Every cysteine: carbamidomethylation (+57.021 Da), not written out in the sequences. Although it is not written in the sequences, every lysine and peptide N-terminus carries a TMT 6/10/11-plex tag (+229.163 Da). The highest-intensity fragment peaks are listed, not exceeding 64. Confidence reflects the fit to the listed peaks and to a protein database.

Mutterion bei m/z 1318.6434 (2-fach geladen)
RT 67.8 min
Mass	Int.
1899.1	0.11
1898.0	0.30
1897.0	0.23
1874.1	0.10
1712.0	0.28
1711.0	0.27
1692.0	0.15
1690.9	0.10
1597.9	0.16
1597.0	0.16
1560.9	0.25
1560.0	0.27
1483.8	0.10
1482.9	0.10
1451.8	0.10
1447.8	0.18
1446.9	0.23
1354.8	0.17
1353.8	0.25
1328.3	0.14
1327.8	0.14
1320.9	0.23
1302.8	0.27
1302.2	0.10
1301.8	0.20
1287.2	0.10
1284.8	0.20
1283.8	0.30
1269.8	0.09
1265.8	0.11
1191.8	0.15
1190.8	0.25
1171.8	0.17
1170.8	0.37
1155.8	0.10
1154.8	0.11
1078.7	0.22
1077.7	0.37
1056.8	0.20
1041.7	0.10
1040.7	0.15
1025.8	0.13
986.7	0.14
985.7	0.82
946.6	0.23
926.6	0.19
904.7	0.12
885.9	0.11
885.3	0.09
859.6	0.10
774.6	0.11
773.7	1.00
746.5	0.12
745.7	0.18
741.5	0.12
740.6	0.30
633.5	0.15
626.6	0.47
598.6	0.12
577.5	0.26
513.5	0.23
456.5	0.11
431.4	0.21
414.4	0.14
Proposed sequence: ALYYWNNEYIMSLISDNAAR
Reliability: 99%
PTMs: only the fixed ones; Elemental formula: C117[13C]4H179N28[15N]O35S; Theoretical neutral mass: 2635.2944 Da; Intensity explained: 54%; Bond coverage: 14 of 19; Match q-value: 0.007; Measured neutral mass: 2635.272 Da; Order not fixed by the main ion series: A1-L2, S15-D16, N17-R20
Peak assignments:
| m/z | ion |
|---|---|
| 1077.7 | y10 |
| 1898.0 | y16 13C |
| 1283.8 | b8 |
| 740.6 | b4 |
| 1712.0 | y15 13C |
| 1560.0 | b10 |
| 1711.0 | y15 |
| 577.5 | b3 |
| 1353.8 | y12 |
| 1190.8 | y11 |
| 1560.9 | b10 13C |
| 1446.9 | b9 |
| 946.6 | y9 |
| 1897.0 | y16 |
| 1078.7 | y10 13C |
| 431.4 | y4 |
| 1284.8 | b8 13C |
| 926.6 | b5 |
| 1447.8 | b9 13C |
| 1354.8 | y12 13C |
| 1597.0 | y14 |
| 1597.9 | y14 13C |
| 633.5 | y6 |
| 1191.8 | y11 13C |
| 1040.7 | b6 |
| 414.4 | b2 |
| 741.5 | b4 13C |
| 746.5 | y7 |
| 1154.8 | b7 |
| 1265.8 | b8-H2O |
| 1041.7 | b6 13C |
| 1155.8 | b7 13C |
| 1482.9 | y13 |
| 859.6 | y8 |
| 1874.1 | b13-NH3 |
| 1690.9 | b11 |
| 1483.8 | y13 13C |

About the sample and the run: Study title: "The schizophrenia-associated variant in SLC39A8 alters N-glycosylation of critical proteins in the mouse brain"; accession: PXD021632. The sample was prepared from Mus musculus. The study asks whether the schizophrenia-associated A391T variant of the manganese transporter SLC39A8 changes protein N-glycosylation in the brain, using homozygous knock-in mice compared with wild type. Cortex N-glycopeptides from several mice were enriched, TMT-labelled, pooled and fractionated by high-pH reversed phase. These runs are fractions of one multiplexed pool. The sample: material: cerebral cortex; time: adult; extract: N-glycopeptides (HILIC and multi-lectin enrichment, PNGase F deglycosylated); fraction: 14. The protease here was trypsin. Instrument and fragmentation method: Orbitrap Fusion Lumos, CID. Low-resolution MS/MS; allow 0.5 m/z on fragment masses.